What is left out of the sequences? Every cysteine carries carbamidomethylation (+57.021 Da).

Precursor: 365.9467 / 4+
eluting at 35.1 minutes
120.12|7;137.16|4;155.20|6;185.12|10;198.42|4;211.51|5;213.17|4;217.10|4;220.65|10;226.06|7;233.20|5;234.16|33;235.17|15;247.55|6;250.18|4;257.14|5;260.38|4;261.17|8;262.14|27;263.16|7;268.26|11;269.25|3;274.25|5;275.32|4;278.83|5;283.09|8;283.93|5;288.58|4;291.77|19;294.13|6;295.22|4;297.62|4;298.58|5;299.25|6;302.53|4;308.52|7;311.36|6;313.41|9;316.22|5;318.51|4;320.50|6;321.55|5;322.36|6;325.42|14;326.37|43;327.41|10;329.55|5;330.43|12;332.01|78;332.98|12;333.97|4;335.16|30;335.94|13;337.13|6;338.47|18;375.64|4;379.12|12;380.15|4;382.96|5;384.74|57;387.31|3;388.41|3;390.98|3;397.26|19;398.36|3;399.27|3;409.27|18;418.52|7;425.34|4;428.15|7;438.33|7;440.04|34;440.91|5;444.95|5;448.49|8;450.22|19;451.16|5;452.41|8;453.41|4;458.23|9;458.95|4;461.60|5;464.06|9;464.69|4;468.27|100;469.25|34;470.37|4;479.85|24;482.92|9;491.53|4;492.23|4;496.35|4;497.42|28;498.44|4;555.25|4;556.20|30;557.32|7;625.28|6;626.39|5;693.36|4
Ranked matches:
#1 ASHTAPQVLFSHR[+10.0083] [0.99]
Modifications: a heavy SILAC label on R13; Chemical formula: C58[13C]6H99N17[15N]4O18; Precursor error: +1.2 ppm; Explained intensity: 44%; Bond coverage: 8 of 12; Species: Homo sapiens; Observed mass: 1459.758 Da; Order not shown by the fragments: S2-T4, P6-Q7, S11-H12
Peak identities: 185.12 [y1]; 409.27 [y3]; 556.20 [y4]; 335.16 [y5(2+)]; 384.74 [y6(2+)]; 497.42 [y8(2+)]; 332.01 [y8(3+)]; 464.06 [y12(3+)]; 397.26 [b4]; 468.27 [b5]; 693.36 [b7]; 379.12 [b4-H2O]; 450.22 [b5-H2O]; 268.26 [a3]; 120.12 [Imm-F]; 380.15 [b4-H2O+i]; 398.36 [b4+i]; 451.16 [b5-H2O+i]; 469.25 [b5+i]; 557.32 [y4+i]

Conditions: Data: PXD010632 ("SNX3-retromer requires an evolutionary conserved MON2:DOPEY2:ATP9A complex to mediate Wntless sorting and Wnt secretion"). Origin (species): Homo sapiens. Conditions of this sample: strain: RPE-1; material: cell lysate; extract: GFP nanotrap immunoprecipitation; silac channels: GFP (light), GFP-SNX3 (medium), GFP-SNX12 (heavy). Peptides were generated by digestion with trypsin. MS2 spectra: CID, acquired on LTQ Orbitrap Velos. Fragment masses are of low resolution, good to about 0.5 m/z.